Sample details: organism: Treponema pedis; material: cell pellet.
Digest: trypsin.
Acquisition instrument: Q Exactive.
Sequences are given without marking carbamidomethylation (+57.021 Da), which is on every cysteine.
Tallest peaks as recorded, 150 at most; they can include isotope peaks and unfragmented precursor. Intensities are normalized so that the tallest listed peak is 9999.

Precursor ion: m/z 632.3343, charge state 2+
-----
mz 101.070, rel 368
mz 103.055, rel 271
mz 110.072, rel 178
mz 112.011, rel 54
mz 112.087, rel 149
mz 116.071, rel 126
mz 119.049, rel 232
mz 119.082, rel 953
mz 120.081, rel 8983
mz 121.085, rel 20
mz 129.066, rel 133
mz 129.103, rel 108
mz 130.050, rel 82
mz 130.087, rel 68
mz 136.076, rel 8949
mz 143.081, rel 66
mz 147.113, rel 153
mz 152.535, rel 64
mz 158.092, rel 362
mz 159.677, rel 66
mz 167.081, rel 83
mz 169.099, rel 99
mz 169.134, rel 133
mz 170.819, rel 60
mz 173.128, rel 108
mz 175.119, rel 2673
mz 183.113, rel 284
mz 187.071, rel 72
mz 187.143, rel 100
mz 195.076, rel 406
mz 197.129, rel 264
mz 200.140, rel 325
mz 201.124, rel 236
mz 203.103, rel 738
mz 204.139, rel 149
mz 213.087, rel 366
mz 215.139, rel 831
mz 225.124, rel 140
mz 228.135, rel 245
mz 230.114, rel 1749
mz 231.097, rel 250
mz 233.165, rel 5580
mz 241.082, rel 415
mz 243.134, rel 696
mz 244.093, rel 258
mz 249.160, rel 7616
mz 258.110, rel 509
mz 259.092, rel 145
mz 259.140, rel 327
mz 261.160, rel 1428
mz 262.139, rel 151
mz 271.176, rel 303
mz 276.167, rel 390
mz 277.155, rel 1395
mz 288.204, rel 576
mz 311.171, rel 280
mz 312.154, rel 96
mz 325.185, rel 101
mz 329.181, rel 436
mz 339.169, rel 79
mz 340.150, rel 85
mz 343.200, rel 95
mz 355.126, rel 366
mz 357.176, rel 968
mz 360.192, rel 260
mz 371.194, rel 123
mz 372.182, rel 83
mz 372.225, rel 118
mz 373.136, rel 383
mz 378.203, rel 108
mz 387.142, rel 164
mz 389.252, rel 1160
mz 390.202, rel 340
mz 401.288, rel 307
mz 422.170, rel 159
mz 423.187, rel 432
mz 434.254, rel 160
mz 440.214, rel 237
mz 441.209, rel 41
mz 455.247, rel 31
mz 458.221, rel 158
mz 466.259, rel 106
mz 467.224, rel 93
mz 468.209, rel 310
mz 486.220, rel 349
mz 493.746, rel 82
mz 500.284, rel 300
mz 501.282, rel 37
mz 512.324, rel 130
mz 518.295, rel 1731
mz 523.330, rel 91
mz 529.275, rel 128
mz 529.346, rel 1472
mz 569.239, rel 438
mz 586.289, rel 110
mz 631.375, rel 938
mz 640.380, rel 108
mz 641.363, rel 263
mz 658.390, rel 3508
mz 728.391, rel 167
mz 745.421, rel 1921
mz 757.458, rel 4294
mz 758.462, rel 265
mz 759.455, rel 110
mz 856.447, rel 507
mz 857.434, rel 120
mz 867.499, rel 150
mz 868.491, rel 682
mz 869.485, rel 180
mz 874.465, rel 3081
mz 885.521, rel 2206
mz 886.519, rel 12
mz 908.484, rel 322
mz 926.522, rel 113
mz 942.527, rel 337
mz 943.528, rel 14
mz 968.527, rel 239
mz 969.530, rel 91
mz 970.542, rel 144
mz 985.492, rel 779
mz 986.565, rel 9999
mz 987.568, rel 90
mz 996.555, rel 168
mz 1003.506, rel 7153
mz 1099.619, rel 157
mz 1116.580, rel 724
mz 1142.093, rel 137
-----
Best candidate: FLEENIELTR, 99%
Chemical formula: C56H90N14O19; Calculated monoisotopic mass: 1262.6507 Da; Backbone bonds with an ion: 7 of 9; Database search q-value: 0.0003; Protein match: Protein RecA (recA, S6A8D0); Observed mass: 1262.654 Da
Fragment matches:
  175.12 y1 +R
  276.17 y2 +T
  389.25 y3 +L
  518.30 y4 +E
  745.42 y6 +NI
  874.47 y7 +E
  1003.51 y8 +E
  261.16 b2 +FL
  390.20 b3 +E
  158.09 y1-NH3
  259.14 y2-NH3
  372.23 y3-NH3
  500.28 y4-H2O
  728.39 y6-NH3
  856.45 y7-H2O
  857.43 y7-NH3
  985.49 y8-H2O
  493.75 y8-NH3(2+)
  233.17 a2
  339.17 ENI-H2O internal
  355.13 EEN-H2O internal
  357.18 ENI internal
  373.14 EEN internal
  486.22 LEEN internal
  112.09 imm R-NH3
  120.08 imm F
  121.09 imm F M+1
Probable co-eluting peptide: YITQVEQIIR (2+), giving b2 277.16, y2 288.20, b3 378.20, y3 401.29, y4 529.35, y5 658.39, y6 757.46, y7 885.52, y8 986.57